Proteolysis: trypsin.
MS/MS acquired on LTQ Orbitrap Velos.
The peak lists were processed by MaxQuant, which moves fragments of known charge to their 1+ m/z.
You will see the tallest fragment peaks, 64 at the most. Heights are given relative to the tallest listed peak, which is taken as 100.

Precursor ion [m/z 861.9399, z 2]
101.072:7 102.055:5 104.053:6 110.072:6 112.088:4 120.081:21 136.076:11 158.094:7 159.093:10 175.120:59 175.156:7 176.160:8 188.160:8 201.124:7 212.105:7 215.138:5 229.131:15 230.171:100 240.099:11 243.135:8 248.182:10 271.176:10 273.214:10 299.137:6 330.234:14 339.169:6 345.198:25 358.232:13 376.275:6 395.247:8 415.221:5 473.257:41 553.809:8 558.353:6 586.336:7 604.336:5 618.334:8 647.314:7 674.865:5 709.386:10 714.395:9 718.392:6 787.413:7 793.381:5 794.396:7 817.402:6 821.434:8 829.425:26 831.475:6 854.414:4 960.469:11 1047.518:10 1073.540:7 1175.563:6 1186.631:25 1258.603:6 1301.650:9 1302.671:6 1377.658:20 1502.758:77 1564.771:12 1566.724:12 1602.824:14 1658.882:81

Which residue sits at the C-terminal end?
Arginine (R).

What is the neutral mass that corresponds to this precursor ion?
Take the m/z, subtract 1.00728, multiply what remains by 2, and you get 1721.865 Da.

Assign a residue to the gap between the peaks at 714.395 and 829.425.
The separation is 115.030, consistent with aspartate (D) at residue mass 115.027.

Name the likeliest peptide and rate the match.
(+229.16)-QDLQDMSQM(+15.99)ILR - near certain, 98%

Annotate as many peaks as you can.
101.072 Imm-Q, 104.053 Imm-M, 112.088 Imm-R-17, 158.094 y1-17, 175.120 y1, 230.171 tag ion, 271.176 y2-17, 330.234 a1, 358.232 b1, 473.257 b2, 558.353 a3, 586.336 b3, 714.395 b4, 829.425 b5, 960.469 b6, 1047.518 b7, 1073.540 y9-64, 1175.563 b8, 1186.631 y10-64, 1258.603 b9-64, 1301.650 y11-64

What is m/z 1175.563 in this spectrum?
What appears at m/z 1175.563 is b8, namely the first 8 residues (QDLQDMSQ), charge 1+.